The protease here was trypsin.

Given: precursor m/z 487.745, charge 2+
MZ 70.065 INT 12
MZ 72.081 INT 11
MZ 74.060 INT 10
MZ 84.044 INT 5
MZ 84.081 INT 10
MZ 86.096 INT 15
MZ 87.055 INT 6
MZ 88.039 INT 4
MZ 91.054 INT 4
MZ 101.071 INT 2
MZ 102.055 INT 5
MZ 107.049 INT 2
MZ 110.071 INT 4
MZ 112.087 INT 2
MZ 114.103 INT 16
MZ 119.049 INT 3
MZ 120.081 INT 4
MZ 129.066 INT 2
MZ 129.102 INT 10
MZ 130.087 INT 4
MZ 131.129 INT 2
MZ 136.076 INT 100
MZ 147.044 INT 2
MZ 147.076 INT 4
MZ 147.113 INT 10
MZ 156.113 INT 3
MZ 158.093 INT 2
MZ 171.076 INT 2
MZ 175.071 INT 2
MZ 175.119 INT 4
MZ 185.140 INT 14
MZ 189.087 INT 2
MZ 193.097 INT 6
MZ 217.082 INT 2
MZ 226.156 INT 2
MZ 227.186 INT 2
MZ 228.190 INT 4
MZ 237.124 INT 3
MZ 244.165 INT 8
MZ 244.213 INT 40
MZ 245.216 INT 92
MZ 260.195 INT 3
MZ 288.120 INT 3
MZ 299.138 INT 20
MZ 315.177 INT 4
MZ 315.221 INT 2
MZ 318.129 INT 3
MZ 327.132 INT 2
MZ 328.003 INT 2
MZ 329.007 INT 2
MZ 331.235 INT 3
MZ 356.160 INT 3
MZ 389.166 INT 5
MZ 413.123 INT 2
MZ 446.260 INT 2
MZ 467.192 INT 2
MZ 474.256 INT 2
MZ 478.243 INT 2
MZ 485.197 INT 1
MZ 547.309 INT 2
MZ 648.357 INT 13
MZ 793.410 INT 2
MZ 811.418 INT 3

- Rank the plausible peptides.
  1. YYTTDALK | almost certain

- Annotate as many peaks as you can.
  147.11 y1, 260.20 y2, 331.24 y3, 446.26 y4, 547.31 y5, 648.36 y6, 811.42 y7, 327.13 b2, 129.10 y1-18, 130.09 y1-17, 793.41 y7-18, 299.14 a2, 288.12 internal TDA, 318.13 internal TTD, 389.17 internal TTDA, 74.06 immonium T, 84.08 immonium K-17, 86.10 immonium L/I, 88.04 immonium D, 136.08 immonium Y